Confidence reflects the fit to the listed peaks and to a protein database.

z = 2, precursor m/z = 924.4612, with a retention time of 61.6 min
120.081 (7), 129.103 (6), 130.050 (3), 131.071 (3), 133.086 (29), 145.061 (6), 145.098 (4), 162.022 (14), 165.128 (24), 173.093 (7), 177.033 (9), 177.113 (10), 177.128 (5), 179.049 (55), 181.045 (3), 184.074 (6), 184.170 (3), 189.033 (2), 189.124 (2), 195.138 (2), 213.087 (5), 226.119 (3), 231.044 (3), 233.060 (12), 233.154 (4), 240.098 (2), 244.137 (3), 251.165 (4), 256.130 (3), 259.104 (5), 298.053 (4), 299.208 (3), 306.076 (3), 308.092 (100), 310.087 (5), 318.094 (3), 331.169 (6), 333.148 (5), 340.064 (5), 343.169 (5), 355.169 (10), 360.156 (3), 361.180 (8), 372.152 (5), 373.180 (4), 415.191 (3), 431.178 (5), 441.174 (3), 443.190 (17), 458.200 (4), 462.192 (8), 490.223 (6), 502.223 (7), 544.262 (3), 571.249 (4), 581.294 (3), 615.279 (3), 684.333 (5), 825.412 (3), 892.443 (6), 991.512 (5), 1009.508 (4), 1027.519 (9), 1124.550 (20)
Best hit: (ac)-ASGNAQIGKSAPDFTATAV
Confidence in the match: 0.90
Modified residues: acetylation on the N-terminus; Molecular formula: C79H126N22O29; Theoretical neutral mass: 1846.9061 Da; Mass error: +0.9 ppm; Intensity explained: 13%; Backbone bonds with an ion: 7 of 18; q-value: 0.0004; Protein match: Peroxiredoxin-2 (Prdx2, Q61171); Protein positions: 2-20; Species: Mus musculus; Precursor neutral mass: 1846.908 Da; Order not shown by the fragments: A1-N4, G8-S10, P12-T17, A18-V19
Ion assignments: 189.124 (y2); 892.443 (y9); 372.152 (b4); 443.190 (b5); 571.249 (b6); 684.333 (b7); 1027.519 (b11); 240.098 (b3-H2O); 1009.508 (b11-H2O); 173.093 (a2); 120.081 (imm(F))

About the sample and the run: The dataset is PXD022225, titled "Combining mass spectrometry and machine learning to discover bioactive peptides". Source species: Mus musculus. Peptidome map of seven metabolically active mouse tissues (liver, muscle, ileum, brain, pancreas, epididymal and subcutaneous fat) from four diabetes-research mouse groups: leptin receptor-deficient db/db versus db/+ on C57BL/KS, and C57BL/6J on low-fat versus high-fat diet, with 12 animals per group. The data were used to train a machine learning model that ranks candidate bioactive peptides, some of which were then tested for function. A protease was not used on the sample before the peptides were measured. Fragmentation mode: HCD.